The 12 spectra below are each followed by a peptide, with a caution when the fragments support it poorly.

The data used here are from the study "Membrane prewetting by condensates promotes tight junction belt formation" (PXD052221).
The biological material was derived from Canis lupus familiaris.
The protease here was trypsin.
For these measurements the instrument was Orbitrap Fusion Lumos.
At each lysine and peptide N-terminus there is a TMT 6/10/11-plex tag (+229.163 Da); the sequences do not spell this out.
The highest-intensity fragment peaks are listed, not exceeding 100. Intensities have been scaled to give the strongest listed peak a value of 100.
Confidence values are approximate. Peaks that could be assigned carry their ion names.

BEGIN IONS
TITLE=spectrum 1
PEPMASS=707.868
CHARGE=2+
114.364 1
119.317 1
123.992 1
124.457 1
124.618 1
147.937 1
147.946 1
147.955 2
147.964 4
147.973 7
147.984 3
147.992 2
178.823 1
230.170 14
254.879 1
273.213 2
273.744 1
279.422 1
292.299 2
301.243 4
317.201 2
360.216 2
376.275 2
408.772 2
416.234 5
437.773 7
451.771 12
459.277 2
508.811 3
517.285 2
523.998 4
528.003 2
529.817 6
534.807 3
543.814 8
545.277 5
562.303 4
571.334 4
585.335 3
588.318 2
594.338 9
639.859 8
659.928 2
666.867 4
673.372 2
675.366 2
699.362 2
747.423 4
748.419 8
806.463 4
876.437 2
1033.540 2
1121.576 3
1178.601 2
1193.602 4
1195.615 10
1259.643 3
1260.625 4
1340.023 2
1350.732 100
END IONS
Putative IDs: no reliable match
Precursor neutral mass: 1413.721 Da

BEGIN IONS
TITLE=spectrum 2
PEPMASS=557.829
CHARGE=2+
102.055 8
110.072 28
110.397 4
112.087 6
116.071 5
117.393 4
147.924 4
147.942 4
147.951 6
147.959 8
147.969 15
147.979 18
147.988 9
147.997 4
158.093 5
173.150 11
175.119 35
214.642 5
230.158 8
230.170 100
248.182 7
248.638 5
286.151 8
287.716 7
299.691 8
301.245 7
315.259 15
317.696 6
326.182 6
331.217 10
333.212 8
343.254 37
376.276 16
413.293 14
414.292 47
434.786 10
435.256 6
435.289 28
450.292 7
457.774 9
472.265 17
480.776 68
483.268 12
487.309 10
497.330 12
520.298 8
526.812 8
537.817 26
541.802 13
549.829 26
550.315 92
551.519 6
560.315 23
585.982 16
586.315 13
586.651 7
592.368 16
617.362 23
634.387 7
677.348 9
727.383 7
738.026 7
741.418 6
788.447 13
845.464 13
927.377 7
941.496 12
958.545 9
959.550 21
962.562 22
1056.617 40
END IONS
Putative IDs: unassigned
Precursor neutral mass: 1113.643 Da

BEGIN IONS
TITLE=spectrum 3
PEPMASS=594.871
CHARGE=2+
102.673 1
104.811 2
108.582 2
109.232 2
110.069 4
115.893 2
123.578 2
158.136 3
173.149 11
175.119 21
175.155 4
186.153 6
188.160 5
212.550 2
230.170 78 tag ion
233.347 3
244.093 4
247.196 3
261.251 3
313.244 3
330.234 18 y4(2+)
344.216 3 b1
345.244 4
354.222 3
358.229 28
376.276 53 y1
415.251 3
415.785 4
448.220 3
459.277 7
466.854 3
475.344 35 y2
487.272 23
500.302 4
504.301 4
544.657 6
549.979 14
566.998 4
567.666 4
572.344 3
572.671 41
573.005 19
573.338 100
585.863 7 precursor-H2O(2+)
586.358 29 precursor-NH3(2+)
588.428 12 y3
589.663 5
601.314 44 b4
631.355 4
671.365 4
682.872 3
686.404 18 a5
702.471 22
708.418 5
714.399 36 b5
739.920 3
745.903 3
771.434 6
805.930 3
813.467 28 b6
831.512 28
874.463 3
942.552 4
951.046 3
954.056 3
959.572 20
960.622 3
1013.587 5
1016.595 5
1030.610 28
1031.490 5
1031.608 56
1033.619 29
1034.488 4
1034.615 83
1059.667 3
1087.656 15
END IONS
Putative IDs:
* NEGAIVK (0.45)
* something unlisted (0.55)
Precursor neutral mass: 1187.727 Da

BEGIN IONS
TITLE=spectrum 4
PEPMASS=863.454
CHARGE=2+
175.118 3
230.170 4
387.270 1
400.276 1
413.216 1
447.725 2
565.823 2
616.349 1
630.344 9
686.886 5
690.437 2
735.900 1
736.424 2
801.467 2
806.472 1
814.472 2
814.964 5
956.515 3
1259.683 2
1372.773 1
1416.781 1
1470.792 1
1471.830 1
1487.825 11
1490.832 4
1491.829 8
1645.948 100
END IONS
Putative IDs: not identified
Precursor neutral mass: 1724.893 Da

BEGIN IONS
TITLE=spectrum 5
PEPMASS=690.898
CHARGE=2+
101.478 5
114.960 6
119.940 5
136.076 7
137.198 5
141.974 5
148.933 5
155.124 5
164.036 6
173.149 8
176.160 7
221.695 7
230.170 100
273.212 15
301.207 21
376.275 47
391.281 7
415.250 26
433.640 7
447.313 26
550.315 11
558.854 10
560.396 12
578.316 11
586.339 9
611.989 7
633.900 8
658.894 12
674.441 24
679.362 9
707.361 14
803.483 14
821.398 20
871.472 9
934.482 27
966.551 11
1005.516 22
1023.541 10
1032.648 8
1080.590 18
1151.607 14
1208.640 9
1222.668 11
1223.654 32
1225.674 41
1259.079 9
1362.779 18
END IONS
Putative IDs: not identified
Precursor neutral mass: 1379.781 Da

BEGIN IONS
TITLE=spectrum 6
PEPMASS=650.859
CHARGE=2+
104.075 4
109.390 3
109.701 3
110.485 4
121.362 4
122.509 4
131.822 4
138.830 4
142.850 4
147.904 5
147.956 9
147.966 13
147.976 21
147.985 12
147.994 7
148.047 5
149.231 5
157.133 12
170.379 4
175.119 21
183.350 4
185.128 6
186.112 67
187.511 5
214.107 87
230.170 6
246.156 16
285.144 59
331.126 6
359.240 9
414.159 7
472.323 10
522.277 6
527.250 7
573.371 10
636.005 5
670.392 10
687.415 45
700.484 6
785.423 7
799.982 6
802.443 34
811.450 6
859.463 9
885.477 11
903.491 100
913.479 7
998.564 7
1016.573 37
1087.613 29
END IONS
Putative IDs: not identified
Precursor neutral mass: 1299.703 Da

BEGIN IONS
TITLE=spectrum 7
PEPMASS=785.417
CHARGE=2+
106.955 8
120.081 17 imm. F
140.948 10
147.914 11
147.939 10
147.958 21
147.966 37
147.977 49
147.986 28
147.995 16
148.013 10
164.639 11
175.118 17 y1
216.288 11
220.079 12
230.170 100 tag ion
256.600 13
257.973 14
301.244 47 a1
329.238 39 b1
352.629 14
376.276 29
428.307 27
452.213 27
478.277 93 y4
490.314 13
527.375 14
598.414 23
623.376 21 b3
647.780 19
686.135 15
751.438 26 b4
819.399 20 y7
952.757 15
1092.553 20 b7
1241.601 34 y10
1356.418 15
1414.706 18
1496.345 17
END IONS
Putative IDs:
* VFFQPEDGFVR (0.75)
* something unlisted (0.25)
Precursor neutral mass: 1568.819 Da

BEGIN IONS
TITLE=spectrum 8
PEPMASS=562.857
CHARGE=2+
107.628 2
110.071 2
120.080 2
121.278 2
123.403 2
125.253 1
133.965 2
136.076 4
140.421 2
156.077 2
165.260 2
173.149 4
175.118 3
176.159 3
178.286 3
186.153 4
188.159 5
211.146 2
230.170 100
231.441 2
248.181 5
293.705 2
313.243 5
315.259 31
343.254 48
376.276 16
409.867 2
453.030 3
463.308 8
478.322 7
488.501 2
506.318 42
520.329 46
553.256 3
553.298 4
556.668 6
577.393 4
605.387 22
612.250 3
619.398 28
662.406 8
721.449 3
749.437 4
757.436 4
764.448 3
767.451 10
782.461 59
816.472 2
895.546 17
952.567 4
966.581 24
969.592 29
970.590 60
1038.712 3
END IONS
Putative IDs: unidentified
Precursor neutral mass: 1123.699 Da

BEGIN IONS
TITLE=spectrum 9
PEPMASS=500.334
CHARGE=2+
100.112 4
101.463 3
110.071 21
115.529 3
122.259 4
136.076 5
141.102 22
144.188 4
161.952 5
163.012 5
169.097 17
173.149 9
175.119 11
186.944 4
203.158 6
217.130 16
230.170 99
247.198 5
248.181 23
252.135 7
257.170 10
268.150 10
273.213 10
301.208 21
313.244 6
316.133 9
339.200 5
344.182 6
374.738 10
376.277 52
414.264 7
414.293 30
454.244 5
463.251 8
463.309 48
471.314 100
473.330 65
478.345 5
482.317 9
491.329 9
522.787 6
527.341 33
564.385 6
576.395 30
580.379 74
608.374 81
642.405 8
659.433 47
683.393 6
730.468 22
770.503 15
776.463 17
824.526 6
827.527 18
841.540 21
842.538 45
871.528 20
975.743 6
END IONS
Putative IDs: unidentified
Precursor neutral mass: 998.653 Da

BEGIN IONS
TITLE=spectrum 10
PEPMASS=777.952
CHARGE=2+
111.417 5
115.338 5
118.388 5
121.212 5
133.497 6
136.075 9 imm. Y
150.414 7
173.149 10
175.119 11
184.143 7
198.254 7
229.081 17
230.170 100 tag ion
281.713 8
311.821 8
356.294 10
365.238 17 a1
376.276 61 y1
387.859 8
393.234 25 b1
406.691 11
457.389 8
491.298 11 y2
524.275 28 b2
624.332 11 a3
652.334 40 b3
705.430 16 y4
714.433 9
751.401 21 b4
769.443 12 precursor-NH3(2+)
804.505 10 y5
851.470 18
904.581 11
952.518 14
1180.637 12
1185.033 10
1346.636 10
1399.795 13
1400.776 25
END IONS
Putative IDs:
* YMQVVTLDK (0.95)
Bonds covered: 7 of 8
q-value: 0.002
Species: Canis lupus
Precursor neutral mass: 1553.889 Da

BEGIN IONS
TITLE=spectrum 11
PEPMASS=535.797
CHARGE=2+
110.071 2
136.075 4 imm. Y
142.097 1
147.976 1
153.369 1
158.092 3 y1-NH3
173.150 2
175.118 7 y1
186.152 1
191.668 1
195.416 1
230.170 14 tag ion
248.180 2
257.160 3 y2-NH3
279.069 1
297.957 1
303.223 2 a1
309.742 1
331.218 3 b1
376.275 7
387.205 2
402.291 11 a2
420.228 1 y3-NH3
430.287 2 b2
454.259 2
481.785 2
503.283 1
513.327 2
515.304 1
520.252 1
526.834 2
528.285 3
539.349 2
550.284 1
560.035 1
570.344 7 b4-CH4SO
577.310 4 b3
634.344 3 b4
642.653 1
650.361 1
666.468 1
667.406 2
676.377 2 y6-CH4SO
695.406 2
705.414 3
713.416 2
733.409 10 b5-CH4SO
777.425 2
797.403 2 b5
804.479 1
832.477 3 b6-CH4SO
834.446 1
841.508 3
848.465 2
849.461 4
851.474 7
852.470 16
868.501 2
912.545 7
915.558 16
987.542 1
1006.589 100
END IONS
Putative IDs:
* TVM[+15.9949]GYVR (0.80)
* something unlisted (0.20)
Precursor neutral mass: 1069.579 Da

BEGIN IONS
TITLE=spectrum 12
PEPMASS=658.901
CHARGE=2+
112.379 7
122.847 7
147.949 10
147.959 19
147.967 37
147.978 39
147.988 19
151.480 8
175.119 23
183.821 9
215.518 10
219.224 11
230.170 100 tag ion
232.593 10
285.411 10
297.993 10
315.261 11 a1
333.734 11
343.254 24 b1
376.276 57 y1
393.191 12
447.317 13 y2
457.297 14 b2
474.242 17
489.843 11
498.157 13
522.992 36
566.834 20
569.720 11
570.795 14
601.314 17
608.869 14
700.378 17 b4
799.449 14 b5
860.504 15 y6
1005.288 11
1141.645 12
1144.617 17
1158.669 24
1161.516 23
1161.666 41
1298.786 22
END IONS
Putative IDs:
* LNNEVAAK (0.85)
* something unlisted (0.15)
Bonds covered: 6 of 7
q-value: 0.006
Species: Canis lupus
Precursor neutral mass: 1315.787 Da